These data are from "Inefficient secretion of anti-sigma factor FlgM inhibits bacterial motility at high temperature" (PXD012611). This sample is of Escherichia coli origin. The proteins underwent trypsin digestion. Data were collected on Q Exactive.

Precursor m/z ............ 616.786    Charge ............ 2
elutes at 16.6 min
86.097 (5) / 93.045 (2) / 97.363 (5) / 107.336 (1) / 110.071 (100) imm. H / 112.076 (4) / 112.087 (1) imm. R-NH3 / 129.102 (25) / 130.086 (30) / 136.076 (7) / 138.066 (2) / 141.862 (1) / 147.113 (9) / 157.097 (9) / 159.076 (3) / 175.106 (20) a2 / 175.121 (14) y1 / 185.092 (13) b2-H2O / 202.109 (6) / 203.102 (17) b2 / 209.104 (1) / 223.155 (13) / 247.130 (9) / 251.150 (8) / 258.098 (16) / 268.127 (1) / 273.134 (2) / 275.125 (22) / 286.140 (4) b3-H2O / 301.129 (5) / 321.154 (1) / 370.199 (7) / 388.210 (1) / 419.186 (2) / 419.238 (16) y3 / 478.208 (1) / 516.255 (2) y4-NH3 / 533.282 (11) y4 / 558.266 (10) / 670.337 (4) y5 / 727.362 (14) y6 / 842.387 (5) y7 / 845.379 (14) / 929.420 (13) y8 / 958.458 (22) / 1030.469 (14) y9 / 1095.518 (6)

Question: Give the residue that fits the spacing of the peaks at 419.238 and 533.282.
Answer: Spacing 114.044 -> asparagine (N), residue mass 114.043.

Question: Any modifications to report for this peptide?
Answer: Yes. The peptide carries the following: deamidation on N5.

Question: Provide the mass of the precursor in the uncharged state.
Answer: That works out to 1231.557 Da: (m/z − 1.00728) × 2.

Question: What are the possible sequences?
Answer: TTTSN[+0.9840]GHNPFR, 0.99

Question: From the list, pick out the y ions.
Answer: y1, y3, y4, y5, y6, y7, y8 and y9.

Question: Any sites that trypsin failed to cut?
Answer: No.

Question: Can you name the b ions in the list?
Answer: b2.